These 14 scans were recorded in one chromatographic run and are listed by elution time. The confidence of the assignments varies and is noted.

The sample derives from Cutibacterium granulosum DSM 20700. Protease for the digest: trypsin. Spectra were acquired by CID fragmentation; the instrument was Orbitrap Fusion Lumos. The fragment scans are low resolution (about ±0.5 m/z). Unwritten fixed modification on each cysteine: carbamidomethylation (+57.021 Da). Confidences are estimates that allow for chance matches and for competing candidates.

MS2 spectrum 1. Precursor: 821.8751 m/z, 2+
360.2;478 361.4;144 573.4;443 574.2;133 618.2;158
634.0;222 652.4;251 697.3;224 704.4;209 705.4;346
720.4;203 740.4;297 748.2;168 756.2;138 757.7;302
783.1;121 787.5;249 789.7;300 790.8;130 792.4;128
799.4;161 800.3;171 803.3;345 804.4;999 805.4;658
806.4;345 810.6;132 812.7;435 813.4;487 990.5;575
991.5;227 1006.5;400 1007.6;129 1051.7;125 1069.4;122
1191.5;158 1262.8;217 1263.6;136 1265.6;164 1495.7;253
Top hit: MTM(ox)SGQGQTMNVNVK as its M+1 isotope
Confidence: good, 85%
Alternative assignments: M(ox)TMSGQGQTMNVNVK as its M+1 isotope - speculative, 15%
Peaks accounted for (first sequence):
360.2;478(y3) 361.4;144(y3 isotope) 573.4;443(y5) 574.2;133(y5 isotope) 618.2;158(?)
634.0;222(?) 652.4;251(b6) 697.3;224(?) 704.4;209(y6) 705.4;346(y13++)
720.4;203(?) 740.4;297(?) 748.2;168(?) 756.2;138(?) 757.7;302(?)
783.1;121(?) 787.5;249(y7-H2O) 789.7;300(?) 790.8;130(?) 792.4;128(?)
799.4;161(?) 800.3;171(?) 803.3;345(?) 804.4;999(?) 805.4;658(y7)
806.4;345(y7 isotope) 810.6;132(?) 812.7;435(precursor-H2O++) 813.4;487(?) 990.5;575(y9)
991.5;227(y9 isotope) 1006.5;400(?) 1007.6;129(?) 1051.7;125(?) 1069.4;122(b10)
1191.5;158(?) 1262.8;217(y12) 1263.6;136(y12 isotope) 1265.6;164(b12-NH3) 1495.7;253(b14)

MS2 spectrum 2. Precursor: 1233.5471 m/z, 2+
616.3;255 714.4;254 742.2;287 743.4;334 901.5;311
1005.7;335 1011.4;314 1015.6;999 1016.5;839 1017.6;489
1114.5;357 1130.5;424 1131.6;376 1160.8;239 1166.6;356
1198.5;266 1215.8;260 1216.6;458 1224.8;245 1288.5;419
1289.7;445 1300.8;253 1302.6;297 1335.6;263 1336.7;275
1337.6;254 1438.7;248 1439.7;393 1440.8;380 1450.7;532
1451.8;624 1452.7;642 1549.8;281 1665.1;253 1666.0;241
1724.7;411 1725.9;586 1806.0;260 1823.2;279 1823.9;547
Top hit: STMHWVSAQ(deam)HAVDATVCMYDR
Confidence: fair, 65%
Peaks accounted for:
616.3;255(?) 714.4;254(a6) 742.2;287(b6) 743.4;334(?) 901.5;311(?)
1005.7;335(y17++) 1011.4;314(b9-H2O) 1015.6;999(y8) 1016.5;839(?) 1017.6;489(?)
1114.5;357(?) 1130.5;424(y9) 1131.6;376(y9 isotope) 1160.8;239(?) 1166.6;356(b10)
1198.5;266(?) 1215.8;260(?) 1216.6;458(?) 1224.8;245(precursor-H2O++) 1288.5;419(?)
1289.7;445(?) 1300.8;253(y11) 1302.6;297(?) 1335.6;263(?) 1336.7;275(b12)
1337.6;254(b12 isotope) 1438.7;248(?) 1439.7;393(?) 1440.8;380(?) 1450.7;532(?)
1451.8;624(b13) 1452.7;642(b13 isotope) 1549.8;281(y13-NH3) 1665.1;253(?) 1666.0;241(?)
1724.7;411(y15) 1725.9;586(?) 1806.0;260(?) 1823.2;279(?) 1823.9;547(y16)

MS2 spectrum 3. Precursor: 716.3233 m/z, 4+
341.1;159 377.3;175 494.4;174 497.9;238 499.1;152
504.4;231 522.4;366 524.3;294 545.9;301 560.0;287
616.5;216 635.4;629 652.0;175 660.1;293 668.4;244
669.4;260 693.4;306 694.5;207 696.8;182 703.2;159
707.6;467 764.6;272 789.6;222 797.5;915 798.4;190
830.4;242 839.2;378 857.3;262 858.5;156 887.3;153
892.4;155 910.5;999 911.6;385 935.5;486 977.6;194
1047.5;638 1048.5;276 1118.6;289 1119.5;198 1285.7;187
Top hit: HM(ox)TIWGN(deam)HSSTQYPDLFHTEVCGK
Confidence: fair, 75%
Peaks accounted for:
341.1;159(?) 377.3;175(?) 494.4;174(?) 497.9;238(b8++) 499.1;152(?)
504.4;231(?) 522.4;366(?) 524.3;294(?) 545.9;301(y9++) 560.0;287(?)
616.5;216(?) 635.4;629(b11++) 652.0;175(y11++) 660.1;293(?) 668.4;244(?)
669.4;260(y17+++) 693.4;306(y6) 694.5;207(?) 696.8;182(?) 703.2;159(?)
707.6;467(?) 764.6;272(?) 789.6;222(?) 797.5;915(y13++) 798.4;190(?)
830.4;242(y7) 839.2;378(?) 857.3;262(b7) 858.5;156(b7 isotope) 887.3;153(b22+++ or b15++)
892.4;155(?) 910.5;999(?) 911.6;385(?) 935.5;486(?) 977.6;194(y8)
1047.5;638(?) 1048.5;276(?) 1118.6;289(?) 1119.5;198(?) 1285.7;187(?)

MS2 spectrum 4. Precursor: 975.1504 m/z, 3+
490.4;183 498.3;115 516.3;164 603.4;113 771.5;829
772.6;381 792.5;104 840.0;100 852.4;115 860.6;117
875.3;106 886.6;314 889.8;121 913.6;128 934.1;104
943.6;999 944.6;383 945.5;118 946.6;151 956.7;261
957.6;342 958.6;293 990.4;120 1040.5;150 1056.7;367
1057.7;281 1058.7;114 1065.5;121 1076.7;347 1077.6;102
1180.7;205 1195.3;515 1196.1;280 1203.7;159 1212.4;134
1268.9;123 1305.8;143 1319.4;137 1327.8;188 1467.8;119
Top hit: AWHDTSKDVSTVQYTM(ox)IGDPALTLTR as its M+1 isotope
Confidence: good, 90%
Peaks accounted for:
490.4;183(y4) 498.3;115(?) 516.3;164(?) 603.4;113(y5) 771.5;829(y7)
772.6;381(y7 isotope) 792.5;104(?) 840.0;100(?) 852.4;115(?) 860.6;117(b15++)
875.3;106(?) 886.6;314(y8) 889.8;121(?) 913.6;128(?) 934.1;104(b16++)
943.6;999(y9) 944.6;383(y9 isotope) 945.5;118(?) 946.6;151(?) 956.7;261(?)
957.6;342(?) 958.6;293(?) 990.4;120(b17++) 1040.5;150(b9) 1056.7;367(y10)
1057.7;281(y10 isotope) 1058.7;114(?) 1065.5;121(?) 1076.7;347(b19++) 1077.6;102(?)
1180.7;205(?) 1195.3;515(?) 1196.1;280(?) 1203.7;159(y11) 1212.4;134(?)
1268.9;123(?) 1305.8;143(?) 1319.4;137(?) 1327.8;188(b12) 1467.8;119(y13)

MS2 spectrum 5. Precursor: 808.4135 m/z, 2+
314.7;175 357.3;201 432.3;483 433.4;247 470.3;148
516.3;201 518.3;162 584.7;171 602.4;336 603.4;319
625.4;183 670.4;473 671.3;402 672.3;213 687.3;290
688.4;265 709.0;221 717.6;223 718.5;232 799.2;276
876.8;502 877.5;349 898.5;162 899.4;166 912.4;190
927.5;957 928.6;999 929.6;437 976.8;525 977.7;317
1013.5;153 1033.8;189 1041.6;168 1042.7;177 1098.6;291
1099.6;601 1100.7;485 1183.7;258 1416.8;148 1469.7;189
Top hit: VVDAMGN(deam)PIDGLGEVK as its M+1 isotope
Confidence: good, 90%
Peaks accounted for:
314.7;175(?) 357.3;201(a4 or y3-H2O) 432.3;483(y4) 433.4;247(?) 470.3;148(?)
516.3;201(b5) 518.3;162(?) 584.7;171(?) 602.4;336(y6) 603.4;319(?)
625.4;183(?) 670.4;473(b7-H2O) 671.3;402(?) 672.3;213(?) 687.3;290(?)
688.4;265(?) 709.0;221(y14++) 717.6;223(y7) 718.5;232(?) 799.2;276(precursor-H2O++)
876.8;502(?) 877.5;349(?) 898.5;162(b9) 899.4;166(?) 912.4;190(?)
927.5;957(y9) 928.6;999(?) 929.6;437(?) 976.8;525(?) 977.7;317(?)
1013.5;153(b10) 1033.8;189(?) 1041.6;168(?) 1042.7;177(y10) 1098.6;291(?)
1099.6;601(y11) 1100.7;485(y11 isotope) 1183.7;258(b12) 1416.8;148(y14) 1469.7;189(?)

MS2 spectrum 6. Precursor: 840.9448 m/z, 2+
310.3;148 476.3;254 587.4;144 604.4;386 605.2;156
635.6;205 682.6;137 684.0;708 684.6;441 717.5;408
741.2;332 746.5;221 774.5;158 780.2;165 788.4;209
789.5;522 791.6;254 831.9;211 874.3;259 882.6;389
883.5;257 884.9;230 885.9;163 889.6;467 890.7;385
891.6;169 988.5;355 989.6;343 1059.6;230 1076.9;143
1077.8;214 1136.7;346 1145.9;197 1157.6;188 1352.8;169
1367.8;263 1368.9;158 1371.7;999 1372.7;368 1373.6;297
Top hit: VAGTSEFVTALQLDTK as its M+1 isotope
Confidence: tentative, 60%
Alternative assignments: VAGTSEFVTALQ(deam)LDTK - speculative, 20%
Peaks accounted for (first sequence):
310.3;148(?) 476.3;254(y4) 587.4;144(y5-NH3) 604.4;386(y5) 605.2;156(y5 isotope)
635.6;205(?) 682.6;137(?) 684.0;708(?) 684.6;441(?) 717.5;408(y6)
741.2;332(?) 746.5;221(y14-H2O++) 774.5;158(?) 780.2;165(?) 788.4;209(y7)
789.5;522(?) 791.6;254(?) 831.9;211(?) 874.3;259(?) 882.6;389(?)
883.5;257(?) 884.9;230(?) 885.9;163(?) 889.6;467(y8) 890.7;385(?)
891.6;169(?) 988.5;355(y9) 989.6;343(?) 1059.6;230(?) 1076.9;143(?)
1077.8;214(?) 1136.7;346(?) 1145.9;197(?) 1157.6;188(?) 1352.8;169(?)
1367.8;263(?) 1368.9;158(?) 1371.7;999(?) 1372.7;368(?) 1373.6;297(?)

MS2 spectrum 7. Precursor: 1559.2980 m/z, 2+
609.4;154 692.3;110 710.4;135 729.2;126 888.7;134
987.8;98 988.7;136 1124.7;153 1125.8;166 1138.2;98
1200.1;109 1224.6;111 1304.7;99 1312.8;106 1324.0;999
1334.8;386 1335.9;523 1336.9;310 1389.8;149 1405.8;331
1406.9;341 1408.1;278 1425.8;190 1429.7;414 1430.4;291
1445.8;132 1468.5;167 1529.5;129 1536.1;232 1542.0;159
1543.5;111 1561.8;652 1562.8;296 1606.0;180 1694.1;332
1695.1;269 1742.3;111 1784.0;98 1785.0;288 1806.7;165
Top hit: EMPN(deam)AQGGTTPGGIISAEAPIHVSNVQLVTK
Confidence: tentative, 45%
Alternative assignments: EMPNAQ(deam)GGTTPGGIISAEAPIHVSNVQLVTK - speculative, 30%
Peaks accounted for (first sequence):
609.4;154(?) 692.3;110(?) 710.4;135(?) 729.2;126(b7) 888.7;134(y8)
987.8;98(y9) 988.7;136(y19++ or b10) 1124.7;153(y10) 1125.8;166(?) 1138.2;98(?)
1200.1;109(?) 1224.6;111(?) 1304.7;99(?) 1312.8;106(b14) 1324.0;999(?)
1334.8;386(y12) 1335.9;523(?) 1336.9;310(?) 1389.8;149(?) 1405.8;331(y13)
1406.9;341(y13 isotope) 1408.1;278(?) 1425.8;190(b15) 1429.7;414(y29++) 1430.4;291(?)
1445.8;132(?) 1468.5;167(?) 1529.5;129(?) 1536.1;232(?) 1542.0;159(?)
1543.5;111(?) 1561.8;652(?) 1562.8;296(?) 1606.0;180(y15) 1694.1;332(?)
1695.1;269(?) 1742.3;111(?) 1784.0;98(b19) 1785.0;288(?) 1806.7;165(?)

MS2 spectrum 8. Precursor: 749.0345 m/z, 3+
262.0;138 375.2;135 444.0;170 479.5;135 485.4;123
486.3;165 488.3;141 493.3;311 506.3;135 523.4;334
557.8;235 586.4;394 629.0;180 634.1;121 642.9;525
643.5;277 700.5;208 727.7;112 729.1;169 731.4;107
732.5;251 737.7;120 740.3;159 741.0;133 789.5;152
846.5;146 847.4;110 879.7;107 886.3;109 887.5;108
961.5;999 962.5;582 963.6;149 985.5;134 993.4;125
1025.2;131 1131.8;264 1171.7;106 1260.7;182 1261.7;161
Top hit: HRYENWVEGLN(deam)GDWLISR
Confidence: good, 90%
Peaks accounted for:
262.0;138(y2) 375.2;135(y3) 444.0;170(b6++) 479.5;135(?) 485.4;123(?)
486.3;165(?) 488.3;141(y4) 493.3;311(b7++) 506.3;135(?) 523.4;334(?)
557.8;235(?) 586.4;394(b4 or b9++) 629.0;180(?) 634.1;121(b10-H2O++) 642.9;525(b10++)
643.5;277(?) 700.5;208(b11++ or b5) 727.7;112(?) 729.1;169(b12++) 731.4;107(?)
732.5;251(?) 737.7;120(?) 740.3;159(?) 741.0;133(?) 789.5;152(y6)
846.5;146(y7) 847.4;110(?) 879.7;107(b14++) 886.3;109(b6) 887.5;108(?)
961.5;999(y8) 962.5;582(y8 isotope) 963.6;149(?) 985.5;134(b7) 993.4;125(?)
1025.2;131(?) 1131.8;264(y10) 1171.7;106(b9) 1260.7;182(y11) 1261.7;161(y11 isotope)

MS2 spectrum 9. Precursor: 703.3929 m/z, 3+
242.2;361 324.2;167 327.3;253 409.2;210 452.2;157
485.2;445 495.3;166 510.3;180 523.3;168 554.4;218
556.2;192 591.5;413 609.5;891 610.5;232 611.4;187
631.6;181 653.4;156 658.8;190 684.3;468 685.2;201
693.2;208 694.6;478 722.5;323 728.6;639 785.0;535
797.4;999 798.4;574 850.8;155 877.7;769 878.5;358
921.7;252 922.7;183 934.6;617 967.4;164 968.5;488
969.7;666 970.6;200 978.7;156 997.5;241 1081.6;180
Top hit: VAALNALAAAADVAGGVN(deam)NIRR
Confidence: tentative, 40%
Alternative assignments: VAALNALAAAADVAGGVNN(deam)IRR - tentative, 40%
Peaks accounted for (first sequence):
242.2;361(b3) 324.2;167(?) 327.3;253(a4 or b7++) 409.2;210(?) 452.2;157(b5-NH3)
485.2;445(?) 495.3;166(?) 510.3;180(?) 523.3;168(b6-NH3) 554.4;218(?)
556.2;192(?) 591.5;413(?) 609.5;891(?) 610.5;232(?) 611.4;187(?)
631.6;181(b15-H2O++) 653.4;156(b7) 658.8;190(?) 684.3;468(?) 685.2;201(?)
693.2;208(y14++) 694.6;478(?) 722.5;323(?) 728.6;639(y15++) 785.0;535(y16++)
797.4;999(?) 798.4;574(?) 850.8;155(?) 877.7;769(y18++) 878.5;358(?)
921.7;252(?) 922.7;183(?) 934.6;617(?) 967.4;164(b21++) 968.5;488(?)
969.7;666(y20++) 970.6;200(?) 978.7;156(?) 997.5;241(?) 1081.6;180(?)

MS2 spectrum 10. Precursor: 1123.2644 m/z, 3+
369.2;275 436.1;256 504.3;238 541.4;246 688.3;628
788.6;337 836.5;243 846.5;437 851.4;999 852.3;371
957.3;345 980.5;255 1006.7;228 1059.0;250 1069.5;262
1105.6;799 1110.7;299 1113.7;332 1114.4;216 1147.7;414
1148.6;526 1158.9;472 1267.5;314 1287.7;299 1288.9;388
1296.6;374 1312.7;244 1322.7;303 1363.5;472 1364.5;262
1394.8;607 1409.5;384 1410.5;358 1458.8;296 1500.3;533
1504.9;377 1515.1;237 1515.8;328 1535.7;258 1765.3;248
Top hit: ALLAEGSPEALSLLHYVPDKDPAHLVGPDVSR as its M+1 isotope
Confidence: speculative, 35%
Peaks accounted for:
369.2;275(b4) 436.1;256(?) 504.3;238(?) 541.4;246(?) 688.3;628(?)
788.6;337(?) 836.5;243(?) 846.5;437(?) 851.4;999(y16++) 852.3;371(?)
957.3;345(y27+++) 980.5;255(b19-H2O++ or b19-NH3++) 1006.7;228(?) 1059.0;250(b31-H2O+++) 1069.5;262(?)
1105.6;799(?) 1110.7;299(b21++) 1113.7;332(?) 1114.4;216(y20++) 1147.7;414(y11)
1148.6;526(?) 1158.9;472(?) 1267.5;314(?) 1287.7;299(?) 1288.9;388(?)
1296.6;374(?) 1312.7;244(?) 1322.7;303(?) 1363.5;472(y25++) 1364.5;262(?)
1394.8;607(?) 1409.5;384(?) 1410.5;358(?) 1458.8;296(?) 1500.3;533(?)
1504.9;377(?) 1515.1;237(?) 1515.8;328(?) 1535.7;258(y29++) 1765.3;248(?)

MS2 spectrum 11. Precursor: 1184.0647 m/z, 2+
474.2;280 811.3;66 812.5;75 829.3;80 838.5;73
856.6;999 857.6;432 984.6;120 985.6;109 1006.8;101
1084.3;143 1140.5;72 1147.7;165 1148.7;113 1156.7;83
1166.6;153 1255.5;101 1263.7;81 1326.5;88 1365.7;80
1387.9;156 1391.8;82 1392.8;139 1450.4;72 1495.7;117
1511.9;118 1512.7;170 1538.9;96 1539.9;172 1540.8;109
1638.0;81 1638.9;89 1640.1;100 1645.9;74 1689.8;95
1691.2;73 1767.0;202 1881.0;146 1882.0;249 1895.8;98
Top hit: GQGIMNQ(deam)VFEDYQPWVGELR
Confidence: tentative, 50%
Alternative assignments: GQGIMN(deam)QVFEDYQPWVGELR - speculative, 25%; GQGIMNQVFEDYQ(deam)PWVGELR - speculative, 15%
Peaks accounted for (first sequence):
474.2;280(y4) 811.3;66(b8-H2O) 812.5;75(b8-NH3) 829.3;80(b8) 838.5;73(y7-H2O)
856.6;999(y7) 857.6;432(y7 isotope) 984.6;120(y8) 985.6;109(?) 1006.8;101(y16++)
1084.3;143(?) 1140.5;72(?) 1147.7;165(y9) 1148.7;113(y9 isotope) 1156.7;83(?)
1166.6;153(?) 1255.5;101(?) 1263.7;81(?) 1326.5;88(?) 1365.7;80(b12-H2O)
1387.9;156(?) 1391.8;82(y11) 1392.8;139(?) 1450.4;72(?) 1495.7;117(?)
1511.9;118(b13) 1512.7;170(?) 1538.9;96(y12) 1539.9;172(?) 1540.8;109(?)
1638.0;81(y13) 1638.9;89(y13 isotope) 1640.1;100(?) 1645.9;74(?) 1689.8;95(?)
1691.2;73(?) 1767.0;202(y14) 1881.0;146(y15) 1882.0;249(?) 1895.8;98(?)

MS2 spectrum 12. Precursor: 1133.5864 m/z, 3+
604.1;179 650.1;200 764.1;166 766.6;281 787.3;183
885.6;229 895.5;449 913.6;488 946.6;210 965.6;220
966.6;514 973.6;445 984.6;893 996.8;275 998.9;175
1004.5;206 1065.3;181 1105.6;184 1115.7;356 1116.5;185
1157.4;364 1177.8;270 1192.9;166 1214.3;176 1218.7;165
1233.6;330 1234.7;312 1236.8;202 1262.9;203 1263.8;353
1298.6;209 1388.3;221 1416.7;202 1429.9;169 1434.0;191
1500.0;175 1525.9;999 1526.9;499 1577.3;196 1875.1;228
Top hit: VDTNTNQQLAASQGIMSLPTIQ(deam)IWQDGQIVK
Confidence: speculative, 30%
Alternative assignments: VDTN(deam)TNQQLAASQGIMSLPTIQIWQDGQIVK - speculative, 5%; VDTNTN(deam)QQLAASQGIMSLPTIQIWQDGQIVK - speculative, 5%
Peaks accounted for (first sequence):
604.1;179(?) 650.1;200(?) 764.1;166(y13++) 766.6;281(?) 787.3;183(y7)
885.6;229(?) 895.5;449(?) 913.6;488(?) 946.6;210(?) 965.6;220(?)
966.6;514(?) 973.6;445(y8) 984.6;893(?) 996.8;275(?) 998.9;175(?)
1004.5;206(?) 1065.3;181(?) 1105.6;184(?) 1115.7;356(?) 1116.5;185(?)
1157.4;364(b22++ or y21++) 1177.8;270(?) 1192.9;166(y22++) 1214.3;176(?) 1218.7;165(?)
1233.6;330(?) 1234.7;312(?) 1236.8;202(?) 1262.9;203(?) 1263.8;353(?)
1298.6;209(?) 1388.3;221(?) 1416.7;202(?) 1429.9;169(y12) 1434.0;191(?)
1500.0;175(?) 1525.9;999(?) 1526.9;499(?) 1577.3;196(b29++) 1875.1;228(?)

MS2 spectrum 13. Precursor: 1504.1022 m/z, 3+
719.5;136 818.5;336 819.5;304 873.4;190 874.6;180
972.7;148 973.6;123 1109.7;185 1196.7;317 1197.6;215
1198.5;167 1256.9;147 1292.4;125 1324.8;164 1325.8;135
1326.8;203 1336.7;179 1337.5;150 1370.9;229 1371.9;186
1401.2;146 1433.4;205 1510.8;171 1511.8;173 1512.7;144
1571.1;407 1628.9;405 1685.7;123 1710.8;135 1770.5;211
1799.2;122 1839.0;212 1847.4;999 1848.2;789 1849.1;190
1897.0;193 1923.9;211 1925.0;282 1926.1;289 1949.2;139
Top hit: IHEPLEVPNLLDLQVESFN(deam)WLVGNEIWQSHVEEALAQGR
Confidence: speculative, 20%
Alternative assignments: IHEPLEVPNLLDLQVESFNWLVGNEIWQSHVEEALAQGR as its M+1 isotope - speculative, 20%; IHEPLEVPNLLDLQVESFNWLVGN(deam)EIWQSHVEEALAQGR - speculative, 15%; IHEPLEVPNLLDLQ(deam)VESFNWLVGNEIWQSHVEEALAQGR - speculative, 10%
Peaks accounted for (first sequence):
719.5;136(b6) 818.5;336(b7) 819.5;304(?) 873.4;190(y8) 874.6;180(?)
972.7;148(y9) 973.6;123(?) 1109.7;185(y10) 1196.7;317(y11) 1197.6;215(y11 isotope)
1198.5;167(?) 1256.9;147(?) 1292.4;125(?) 1324.8;164(y12) 1325.8;135(y12 isotope)
1326.8;203(?) 1336.7;179(?) 1337.5;150(?) 1370.9;229(b12 or b24-H2O++) 1371.9;186(?)
1401.2;146(y24++) 1433.4;205(?) 1510.8;171(y13) 1511.8;173(y13 isotope) 1512.7;144(?)
1571.1;407(y27++) 1628.9;405(?) 1685.7;123(?) 1710.8;135(?) 1770.5;211(?)
1799.2;122(?) 1839.0;212(?) 1847.4;999(y32++) 1848.2;789(?) 1849.1;190(?)
1897.0;193(?) 1923.9;211(y17) 1925.0;282(y17 isotope) 1926.1;289(?) 1949.2;139(?)

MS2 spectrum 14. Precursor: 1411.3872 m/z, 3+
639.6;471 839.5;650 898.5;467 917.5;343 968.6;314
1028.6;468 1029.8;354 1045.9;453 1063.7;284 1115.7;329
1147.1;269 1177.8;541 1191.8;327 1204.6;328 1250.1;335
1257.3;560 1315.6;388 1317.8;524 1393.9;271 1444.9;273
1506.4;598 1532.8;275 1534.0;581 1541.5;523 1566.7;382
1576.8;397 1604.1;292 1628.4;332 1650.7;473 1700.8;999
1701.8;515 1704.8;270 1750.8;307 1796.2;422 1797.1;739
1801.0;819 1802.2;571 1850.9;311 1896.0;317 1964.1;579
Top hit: VFGNDVTVTFAAEAGQ(deam)LELNVMEPALAQSLFESIHLLTR
Confidence: fair, 65%
Alternative assignments: VFGNDVTVTFAAEAGQLELN(deam)VMEPALAQSLFESIHLLTR - speculative, 15%
Peaks accounted for (first sequence):
639.6;471(y5) 839.5;650(y7) 898.5;467(?) 917.5;343(?) 968.6;314(y8)
1028.6;468(?) 1029.8;354(?) 1045.9;453(?) 1063.7;284(b10-NH3) 1115.7;329(y9)
1147.1;269(?) 1177.8;541(?) 1191.8;327(y21++) 1204.6;328(?) 1250.1;335(?)
1257.3;560(?) 1315.6;388(y11) 1317.8;524(?) 1393.9;271(?) 1444.9;273(?)
1506.4;598(?) 1532.8;275(?) 1534.0;581(?) 1541.5;523(y28++) 1566.7;382(?)
1576.8;397(y29++) 1604.1;292(?) 1628.4;332(?) 1650.7;473(y30++) 1700.8;999(y31++)
1701.8;515(?) 1704.8;270(b17-NH3) 1750.8;307(y32++) 1796.2;422(y16) 1797.1;739(?)
1801.0;819(y33++) 1802.2;571(?) 1850.9;311(b18 or y34++) 1896.0;317(?) 1964.1;579(b19)